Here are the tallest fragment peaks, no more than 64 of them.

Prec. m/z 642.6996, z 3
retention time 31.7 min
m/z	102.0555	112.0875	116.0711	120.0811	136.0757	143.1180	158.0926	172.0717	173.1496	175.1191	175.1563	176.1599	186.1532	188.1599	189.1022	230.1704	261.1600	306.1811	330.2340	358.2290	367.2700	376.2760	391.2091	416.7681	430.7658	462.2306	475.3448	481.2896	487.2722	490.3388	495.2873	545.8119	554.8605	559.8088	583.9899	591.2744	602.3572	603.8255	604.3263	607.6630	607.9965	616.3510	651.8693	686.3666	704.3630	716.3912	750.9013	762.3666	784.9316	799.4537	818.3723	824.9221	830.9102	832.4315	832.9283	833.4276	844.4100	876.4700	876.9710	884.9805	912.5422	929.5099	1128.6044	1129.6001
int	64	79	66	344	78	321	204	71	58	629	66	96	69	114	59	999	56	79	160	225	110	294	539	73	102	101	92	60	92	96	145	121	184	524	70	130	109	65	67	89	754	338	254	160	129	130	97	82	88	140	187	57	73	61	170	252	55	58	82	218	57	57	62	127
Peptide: (tmt)-QSEEDEFK(tmt)VK(tmt) - confident, 98%
Monoisotopic mass: 1925.0714 Da
Explained intensity: 26%
Cleavages seen: 5 of 9
Protein's organism: Mus musculus
Measured neutral mass: 1925.077 Da
Residues the ladder does not order: S2-D5, F7-K8
Marked peaks: {"y1": 376.2760, "y2": 475.3448, "y4++": 490.3388, "y5++": 554.8605, "y9++": 784.9316, "b1": 358.2290, "b5": 818.3723, "a1": 330.2340, "immonium E": 102.0555, "immonium F": 120.0811, "cleaved tag": 230.1704}

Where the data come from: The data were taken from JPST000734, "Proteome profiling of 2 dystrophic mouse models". Species: Mus musculus. Sample details: strain: C57BL/6 background; material: tibialis anterior muscle; health: mixed: healthy and Duchenne muscular dystrophy models; multiplexed genotypes: wild type, mdx, mdx52 (3 mice each); fraction: IEF fraction 48. Proteins were subjected to digestion with trypsin. How were the spectra acquired? On Q Exactive, using HCD.